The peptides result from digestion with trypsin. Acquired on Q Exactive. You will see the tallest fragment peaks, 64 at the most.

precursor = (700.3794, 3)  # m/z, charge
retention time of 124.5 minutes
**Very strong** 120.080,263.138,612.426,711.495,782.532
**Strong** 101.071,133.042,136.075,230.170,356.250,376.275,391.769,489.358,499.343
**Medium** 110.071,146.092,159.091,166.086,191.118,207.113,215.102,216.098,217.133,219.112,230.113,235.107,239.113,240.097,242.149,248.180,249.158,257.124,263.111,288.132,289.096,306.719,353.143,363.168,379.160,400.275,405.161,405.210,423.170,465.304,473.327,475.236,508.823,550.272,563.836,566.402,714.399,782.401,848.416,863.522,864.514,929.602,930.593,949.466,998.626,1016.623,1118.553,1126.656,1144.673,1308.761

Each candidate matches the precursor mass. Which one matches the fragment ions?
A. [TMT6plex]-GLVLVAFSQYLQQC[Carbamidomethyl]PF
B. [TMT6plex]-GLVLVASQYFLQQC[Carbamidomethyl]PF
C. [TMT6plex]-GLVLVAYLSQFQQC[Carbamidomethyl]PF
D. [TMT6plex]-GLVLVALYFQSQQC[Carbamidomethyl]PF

Which one? A, [TMT6plex]-GLVLVAFSQYLQQC[Carbamidomethyl]PF.

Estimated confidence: very high
Fragment ions:
* 101.071 = imm(Q)
* 120.080 = imm(F)
* 133.042 = imm(C(cam))
* 136.075 = imm(Y)
* 166.086 = y_1
* 191.118 = int(AF-CO)
* 207.113 = int(FS-CO)
* 216.098 = int(SQ)
* 219.112 = int(AF)
* 230.170 = cleaved tag
* 235.107 = int(FS)
* 242.149 = int(LQ)
* 257.124 = int(QQ)
* 263.138 = y_2
* 289.096 = int(QC[Carbamidomethyl])
* 363.168 = int(FSQ)
* 379.160 = int(SQY)
* 400.275 = b_2
* 405.161 = y_3-H2O
* 405.210 = int(QYL)
* 423.170 = y_3
* 499.343 = b_3
* 612.426 = b_4
* 711.495 = b_5
* 782.532 = b_6
* 929.602 = b_7
* 998.626 = b_8-H2O
* 1016.623 = b_8